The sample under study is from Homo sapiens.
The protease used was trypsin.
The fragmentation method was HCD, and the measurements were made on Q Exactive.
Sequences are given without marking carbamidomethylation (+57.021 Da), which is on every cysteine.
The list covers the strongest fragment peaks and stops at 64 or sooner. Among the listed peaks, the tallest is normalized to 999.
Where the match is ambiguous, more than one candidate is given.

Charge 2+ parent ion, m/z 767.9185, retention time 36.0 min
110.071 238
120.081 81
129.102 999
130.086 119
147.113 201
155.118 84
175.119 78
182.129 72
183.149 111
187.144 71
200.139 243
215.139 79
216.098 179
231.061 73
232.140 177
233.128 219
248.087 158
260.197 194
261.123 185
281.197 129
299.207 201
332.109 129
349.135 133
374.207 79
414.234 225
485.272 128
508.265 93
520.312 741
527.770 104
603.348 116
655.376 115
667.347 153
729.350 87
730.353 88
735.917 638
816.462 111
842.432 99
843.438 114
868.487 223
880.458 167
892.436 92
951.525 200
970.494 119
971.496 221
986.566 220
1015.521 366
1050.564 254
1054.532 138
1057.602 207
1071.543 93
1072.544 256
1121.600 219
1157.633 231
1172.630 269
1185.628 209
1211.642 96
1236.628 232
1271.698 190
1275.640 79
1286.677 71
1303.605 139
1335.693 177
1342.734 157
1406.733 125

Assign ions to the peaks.
147.113 (y1 +K), 260.197 (y2 +I), 520.312 (y4 +PY), 667.347 (y5 +M(ox)), 880.458 (y7 +NV), 1050.564 (y9 +GL), 1121.600 (y10 +A), 1236.628 (y11 +D), 1335.693 (y12 +V), 1406.733 (y13 +A), 200.139 (b2 +KA), 299.207 (b3 +V), 414.234 (b4 +D), 485.272 (b5 +A), 655.376 (b7 +GL), 868.487 (b9 +NV), 1015.521 (b10 +M(ox)), 508.265 (b10^2+), 1275.640 (b12 +PY), 129.102 (y1-H2O), 130.086 (y1-NH3), 603.348 (y5-CH4SO), 816.462 (y7-CH4SO), 986.566 (y9-CH4SO), 1057.602 (y10-CH4SO), 1172.630 (y11-CH4SO), 1271.698 (y12-CH4SO), 1342.734 (y13-CH4SO), 182.129 (b2-H2O), 281.197 (b3-H2O), 951.525 (b10-CH4SO), 1211.642 (b12-CH4SO), 735.917 (precursor-CH4SO^2+), 374.207 (int PYI)

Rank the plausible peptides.
KAVDAGLNVM(ox)PYIK [secure]